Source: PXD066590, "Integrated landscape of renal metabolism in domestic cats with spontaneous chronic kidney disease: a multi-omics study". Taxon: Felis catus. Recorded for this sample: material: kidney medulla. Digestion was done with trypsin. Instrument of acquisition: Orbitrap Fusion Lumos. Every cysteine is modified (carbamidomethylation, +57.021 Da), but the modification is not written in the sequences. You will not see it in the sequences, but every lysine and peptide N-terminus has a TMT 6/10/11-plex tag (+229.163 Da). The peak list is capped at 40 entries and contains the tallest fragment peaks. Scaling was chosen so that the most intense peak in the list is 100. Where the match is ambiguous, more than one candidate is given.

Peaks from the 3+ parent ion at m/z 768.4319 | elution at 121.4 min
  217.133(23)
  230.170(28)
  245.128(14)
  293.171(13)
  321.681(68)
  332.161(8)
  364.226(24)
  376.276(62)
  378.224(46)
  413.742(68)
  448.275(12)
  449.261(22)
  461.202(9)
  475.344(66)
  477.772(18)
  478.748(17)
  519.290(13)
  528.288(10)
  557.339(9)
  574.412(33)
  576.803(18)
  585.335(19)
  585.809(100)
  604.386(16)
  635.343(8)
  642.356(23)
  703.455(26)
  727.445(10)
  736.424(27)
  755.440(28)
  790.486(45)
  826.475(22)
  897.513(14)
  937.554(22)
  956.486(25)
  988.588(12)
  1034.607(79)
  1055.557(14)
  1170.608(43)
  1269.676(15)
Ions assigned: 585.809 is b10^2, 1034.607 is y7, 321.681 is b4^2, 413.742 is b6^2, 475.344 is y2, 376.276 is y1, 378.224 is b5^2, 790.486 is y5, 1170.608 is b10, 574.412 is y3, 230.170 is cleaved tag, 755.440 is b5, 703.455 is y4, 217.133 is PF-CO internal, 642.356 is b4, 937.554 is y6, 826.475 is b6, 449.261 is b7^2, 585.335 is b3, 576.803 is b10-H2O^2, 477.772 is b8^2, 1269.676 is b11, 897.513 is b7, 245.128 is PF internal, 293.171 is b3^2, 519.290 is b9-H2O^2, 448.275 is b2, 727.445 is a5, 557.339 is a3, 461.202 is PFSE internal, 332.161 is PFS internal, 635.343 is b11^2
Shortlist:
#1 AFHGLAAGTDVPFSEVVK (99%)
Modified residues: only the fixed ones; Calculated monoisotopic mass: 2302.2727 Da; Share of listed intensity explained: 87%; Bond coverage: 15 of 17; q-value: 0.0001; Protein match: Xylulose kinase (XYLB, A0ABI7WP69); Location: 477-494; Residues the ladder does not order: A1-F2, T9-D10